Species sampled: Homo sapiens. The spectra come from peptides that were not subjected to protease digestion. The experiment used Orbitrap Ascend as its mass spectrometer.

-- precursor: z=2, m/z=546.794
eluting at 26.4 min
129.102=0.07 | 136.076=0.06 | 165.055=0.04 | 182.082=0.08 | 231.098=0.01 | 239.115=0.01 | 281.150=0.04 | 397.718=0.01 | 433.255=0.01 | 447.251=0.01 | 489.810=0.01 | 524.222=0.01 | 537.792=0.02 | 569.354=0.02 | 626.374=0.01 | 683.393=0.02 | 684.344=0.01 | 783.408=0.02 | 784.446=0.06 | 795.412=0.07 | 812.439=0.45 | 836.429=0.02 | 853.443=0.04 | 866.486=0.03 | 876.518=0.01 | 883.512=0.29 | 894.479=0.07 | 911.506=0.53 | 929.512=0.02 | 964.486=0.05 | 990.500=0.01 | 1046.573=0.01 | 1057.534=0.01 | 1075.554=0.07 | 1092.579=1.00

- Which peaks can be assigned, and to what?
  y1 +Y: 182.082
y2 +V: 281.150
y8: 836.429
y9 +Q: 964.486
b5: 569.354
b6 +G: 626.374
b7 +G: 683.393
b8 +E: 812.439
b9 +V: 911.506
b8-NH3: 795.412
b8-H2O++: 397.718
b9-NH3: 894.479
b9-H2O++: 447.251
a8: 784.446
a9: 883.512
parent-H2O++: 537.792
parent: 1092.579
imm(Y): 136.076

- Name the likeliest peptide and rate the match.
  {"KQRGVGGEVY": 0.99}

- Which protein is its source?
  B-cell CLL/lymphoma 9-like protein (BCL9L, Q86UU0), residues 1437 to 1446.

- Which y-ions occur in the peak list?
  y1, y2, y8 and y9.